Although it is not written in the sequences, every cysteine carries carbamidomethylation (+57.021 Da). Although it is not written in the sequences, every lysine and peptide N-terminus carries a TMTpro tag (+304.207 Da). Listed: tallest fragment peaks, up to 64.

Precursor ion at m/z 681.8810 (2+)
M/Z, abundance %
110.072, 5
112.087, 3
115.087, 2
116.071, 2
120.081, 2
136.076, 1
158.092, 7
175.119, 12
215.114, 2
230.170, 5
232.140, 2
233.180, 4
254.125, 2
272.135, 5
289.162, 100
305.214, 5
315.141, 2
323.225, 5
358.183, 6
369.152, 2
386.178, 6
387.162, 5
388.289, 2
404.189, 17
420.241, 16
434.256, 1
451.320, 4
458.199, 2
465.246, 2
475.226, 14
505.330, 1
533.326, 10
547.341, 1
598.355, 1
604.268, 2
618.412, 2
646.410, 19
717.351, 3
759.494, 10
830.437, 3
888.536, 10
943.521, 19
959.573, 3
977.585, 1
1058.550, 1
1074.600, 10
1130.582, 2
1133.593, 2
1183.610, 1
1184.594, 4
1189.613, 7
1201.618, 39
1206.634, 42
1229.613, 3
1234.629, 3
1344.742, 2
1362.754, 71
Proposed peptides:
  DLLIEAN[Deamidated]GGR | 99%
PTMs: deamidation on N7
Chemical formula: C52[13C]7H100N14[15N]2O20
Precursor mass error: -0.1 ppm
Matched intensity: 70%
Bonds covered: 9 of 9
Source protein: Collagen alpha-6(VI) chain (LOC103065903, A0A9F5IJ11)
Protein's organism: Python bivittatus
Precursor neutral mass: 1361.747 Da
Order taken from the database: none
Assignments: 289.162 [y3] | 1362.754 [precursor] | 646.410 [b3] | 943.521 [y9] | 404.189 [y4] | 420.241 [b1] | 475.226 [y5] | 175.119 [y1] | 759.494 [b4] | 888.536 [b5] | 533.326 [b2] | 1074.600 [b7] | 158.092 [y1-NH3] | 386.178 [y4-H2O] | 387.162 [y4-NH3] | 272.135 [y3-NH3] | 305.214 [whole tag] | 959.573 [b6] | 112.087 [immonium R-NH3] | 717.351 [y7] | 830.437 [y8] | 215.114 [y2-NH3] | 604.268 [y6] | 458.199 [y5-NH3] | 618.412 [a3] | 232.140 [y2] | 505.330 [a2]

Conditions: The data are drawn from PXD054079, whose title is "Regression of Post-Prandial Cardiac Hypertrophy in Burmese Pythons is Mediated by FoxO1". In terms of species, the sample is from Python bivittatus. Conditions of this sample: material: heart ventricle tissue; mixed: pooled feeding timepoints (TMT multiplex). The proteins underwent trypsin digestion. MS instrument: Q Exactive HF-X. Multiply charged fragments may be listed at their singly charged m/z, since the data were charge-deconvoluted.